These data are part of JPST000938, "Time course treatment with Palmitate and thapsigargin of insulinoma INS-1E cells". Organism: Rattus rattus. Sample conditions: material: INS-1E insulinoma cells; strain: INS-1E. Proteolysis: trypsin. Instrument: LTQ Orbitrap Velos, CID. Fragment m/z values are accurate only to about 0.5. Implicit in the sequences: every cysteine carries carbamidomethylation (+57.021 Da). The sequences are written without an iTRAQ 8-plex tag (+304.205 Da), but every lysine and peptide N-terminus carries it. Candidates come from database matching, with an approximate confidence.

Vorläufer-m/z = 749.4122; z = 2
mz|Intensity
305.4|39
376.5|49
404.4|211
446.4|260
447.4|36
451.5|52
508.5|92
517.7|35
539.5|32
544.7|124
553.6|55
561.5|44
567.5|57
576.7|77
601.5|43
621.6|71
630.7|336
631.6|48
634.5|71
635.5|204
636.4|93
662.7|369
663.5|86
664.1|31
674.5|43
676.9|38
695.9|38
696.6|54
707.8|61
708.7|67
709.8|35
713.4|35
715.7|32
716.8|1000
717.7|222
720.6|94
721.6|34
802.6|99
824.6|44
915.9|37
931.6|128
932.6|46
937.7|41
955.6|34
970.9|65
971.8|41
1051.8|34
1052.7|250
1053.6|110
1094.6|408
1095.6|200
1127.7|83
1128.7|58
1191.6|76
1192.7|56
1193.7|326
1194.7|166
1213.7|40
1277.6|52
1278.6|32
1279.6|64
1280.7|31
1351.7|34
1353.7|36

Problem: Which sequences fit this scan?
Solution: VYEQLDVTAR
Conf.: 0.99

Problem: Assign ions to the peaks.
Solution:
m/z 376.5: a1
m/z 404.4: b1
m/z 446.4: y4
m/z 447.4: y4+i
m/z 539.5: a2
m/z 561.5: y5
m/z 567.5: b2
m/z 674.5: y6
m/z 696.6: b3
m/z 802.6: y7
m/z 824.6: b4
m/z 931.6: y8
m/z 932.6: y8+i
m/z 937.7: b5
m/z 1052.7: b6
m/z 1053.6: b6+i
m/z 1094.6: y9
m/z 1095.6: y9+i

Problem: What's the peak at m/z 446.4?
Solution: m/z 446.4 is y4: the last 4 residues (VTAR), charge 1+.

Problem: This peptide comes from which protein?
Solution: Cerebellar degeneration-related protein 2 (Cdr2, A0A8I6GL37, Rattus norvegicus), residues 148 to 157.

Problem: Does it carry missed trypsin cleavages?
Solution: None.

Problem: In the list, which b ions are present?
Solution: b1, b2, b3, b4, b5 and b6.